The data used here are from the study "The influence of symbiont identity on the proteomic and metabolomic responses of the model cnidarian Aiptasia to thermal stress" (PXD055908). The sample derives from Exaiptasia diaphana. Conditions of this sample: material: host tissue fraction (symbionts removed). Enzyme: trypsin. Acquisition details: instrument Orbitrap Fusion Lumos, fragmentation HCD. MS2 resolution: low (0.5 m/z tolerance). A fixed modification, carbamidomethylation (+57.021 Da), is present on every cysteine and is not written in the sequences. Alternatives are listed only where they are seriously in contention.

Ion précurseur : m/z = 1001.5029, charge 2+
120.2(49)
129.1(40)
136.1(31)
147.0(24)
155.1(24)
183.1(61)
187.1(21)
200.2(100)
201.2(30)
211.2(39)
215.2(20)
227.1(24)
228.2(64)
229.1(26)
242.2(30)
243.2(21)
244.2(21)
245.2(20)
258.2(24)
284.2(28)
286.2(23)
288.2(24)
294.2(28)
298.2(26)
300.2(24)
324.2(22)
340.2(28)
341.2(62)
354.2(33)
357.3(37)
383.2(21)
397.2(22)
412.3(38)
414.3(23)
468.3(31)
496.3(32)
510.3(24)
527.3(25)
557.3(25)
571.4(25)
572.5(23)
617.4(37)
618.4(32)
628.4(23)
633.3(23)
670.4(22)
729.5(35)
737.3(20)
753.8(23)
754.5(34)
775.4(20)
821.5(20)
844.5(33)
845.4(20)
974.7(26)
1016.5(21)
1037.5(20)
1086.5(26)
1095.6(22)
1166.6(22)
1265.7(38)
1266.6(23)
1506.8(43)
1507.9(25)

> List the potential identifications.
VGEPLPGSPMYVFTDAPPK
Assignment confidence: 0.99

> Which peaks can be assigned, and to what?
* 120.2 = Imm-F
* 129.1 = a2
* 136.1 = Imm-Y
* 147.0 = y1
* 227.1 = y2-NH3
* 244.2 = y2
* 258.2 = a3
* 286.2 = b3
* 324.2 = y3-NH3
* 341.2 = y3
* 383.2 = b4
* 412.3 = y4
* 468.3 = a5
* 496.3 = b5
* 510.3 = y5-NH3 or y9-H2O^2
* 527.3 = y5
* 628.4 = y6
* 633.3 = y11^2 or b7-NH3
* 753.8 = y14^2
* 775.4 = y7
* 1037.5 = y9
* 1265.7 = y11
* 1266.6 = y11 M+1
* 1506.8 = y14
* 1507.9 = y14 M+1

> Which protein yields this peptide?
Hemicentin-1-like (A0A913YN33), residues 541 to 559; the same sequence is also encoded elsewhere (other genes: 1).